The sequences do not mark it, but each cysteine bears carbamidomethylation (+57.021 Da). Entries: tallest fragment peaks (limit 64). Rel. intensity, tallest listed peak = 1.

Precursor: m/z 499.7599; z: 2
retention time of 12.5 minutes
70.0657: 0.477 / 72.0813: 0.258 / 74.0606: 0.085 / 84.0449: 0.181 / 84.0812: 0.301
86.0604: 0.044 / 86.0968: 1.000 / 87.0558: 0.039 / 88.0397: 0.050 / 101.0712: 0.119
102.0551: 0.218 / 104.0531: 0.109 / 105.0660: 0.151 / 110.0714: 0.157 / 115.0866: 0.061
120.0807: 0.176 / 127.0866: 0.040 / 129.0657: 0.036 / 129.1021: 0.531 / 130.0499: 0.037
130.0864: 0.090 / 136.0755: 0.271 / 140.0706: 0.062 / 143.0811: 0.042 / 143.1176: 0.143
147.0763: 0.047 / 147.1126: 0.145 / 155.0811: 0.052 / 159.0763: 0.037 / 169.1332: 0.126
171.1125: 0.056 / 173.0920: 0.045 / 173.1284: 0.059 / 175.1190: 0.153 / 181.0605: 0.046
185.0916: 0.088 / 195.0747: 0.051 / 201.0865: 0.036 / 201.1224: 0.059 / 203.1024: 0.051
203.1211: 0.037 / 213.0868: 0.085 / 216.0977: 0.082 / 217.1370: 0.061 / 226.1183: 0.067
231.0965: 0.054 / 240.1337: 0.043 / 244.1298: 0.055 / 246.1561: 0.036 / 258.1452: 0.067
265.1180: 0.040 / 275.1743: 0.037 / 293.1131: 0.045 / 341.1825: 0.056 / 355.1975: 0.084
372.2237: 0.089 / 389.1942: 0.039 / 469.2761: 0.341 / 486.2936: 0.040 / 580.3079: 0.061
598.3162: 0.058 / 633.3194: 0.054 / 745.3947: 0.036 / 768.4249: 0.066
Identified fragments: 147.11 (y1) | 275.17 (y2) | 372.22 (y3) | 469.28 (y4) | 598.32 (y5) | 768.42 (y7) | 231.10 (b2) | 129.10 (y1-H2O) | 130.09 (y1-NH3) | 258.15 (y2-NH3) | 355.20 (y3-NH3) | 580.31 (y5-H2O) | 213.09 (b2-H2O) | 102.06 (a1) | 203.10 (a2) | 70.07 (imm(P)) | 74.06 (imm(T)) | 84.04 (imm(E-H2O)) | 84.08 (imm(K-NH3)) | 86.10 (imm(L/I)) | 101.07 (imm(Q))
Rank 1: ETGLEPPQK (0.99)
Modifications: none; Molecular formula: C43H71N11O16; Calculated monoisotopic mass: 997.5080 Da; Intensity explained: 56%; Backbone bonds with an ion: 6 of 8; From protein: Collagen alpha-1(VII) chain (COL7A1, Q02388)

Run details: The sample was taken from Homo sapiens. Digestion of the proteins employed trypsin. Acquisition was done on Q Exactive.